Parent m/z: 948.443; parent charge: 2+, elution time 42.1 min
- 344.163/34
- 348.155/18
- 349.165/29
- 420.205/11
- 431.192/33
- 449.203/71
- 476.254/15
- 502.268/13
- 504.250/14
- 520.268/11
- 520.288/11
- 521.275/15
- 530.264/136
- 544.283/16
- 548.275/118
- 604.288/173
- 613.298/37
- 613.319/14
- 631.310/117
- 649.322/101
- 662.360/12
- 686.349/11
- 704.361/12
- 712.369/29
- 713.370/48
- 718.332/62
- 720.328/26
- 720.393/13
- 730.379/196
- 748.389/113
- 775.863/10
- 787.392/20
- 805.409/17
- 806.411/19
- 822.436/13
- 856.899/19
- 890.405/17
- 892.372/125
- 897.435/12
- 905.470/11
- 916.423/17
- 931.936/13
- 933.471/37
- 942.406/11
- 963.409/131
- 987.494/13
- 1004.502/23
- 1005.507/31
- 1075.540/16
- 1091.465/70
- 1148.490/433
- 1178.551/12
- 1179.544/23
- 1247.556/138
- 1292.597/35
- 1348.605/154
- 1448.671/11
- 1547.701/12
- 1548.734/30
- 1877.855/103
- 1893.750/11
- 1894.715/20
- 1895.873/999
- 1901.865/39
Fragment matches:
348.155 b3
349.165 y2
420.205 y3
431.192 b4-H2O
449.203 b4
530.264 b5-H2O
548.275 b5
604.288 y5
631.310 b6-H2O
649.322 b6
718.332 y6
720.393 a7
730.379 b7-H2O
748.389 b7
787.392 b8-H2O
805.409 b8
892.372 y7
905.470 a9
916.423 b9-NH3
933.471 b9
963.409 y8
987.494 b10-NH3
1004.502 b10
1091.465 y9
1148.490 y10
1178.551 b11
1247.556 y11
1292.597 b12
1348.605 y12
1547.701 b15
1548.734 y14
1895.873 parent
Top candidate: SPYTVTVGQAC[+71.0371]NPSAC[+71.0371]R
Confidence: 0.99
Mods: propionamide on C11 and propionamide on C16; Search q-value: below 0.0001; From protein: Filamin-A (FLNA, P21333)

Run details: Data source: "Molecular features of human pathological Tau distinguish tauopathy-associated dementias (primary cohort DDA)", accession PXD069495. The sample is from Homo sapiens. The sample: material: cerebral cortex; clinical group: Alzheimer disease; extract: sarkosyl-insoluble fraction. Proteolytic enzyme: trypsin. The peptides were measured on timsTOF Pro.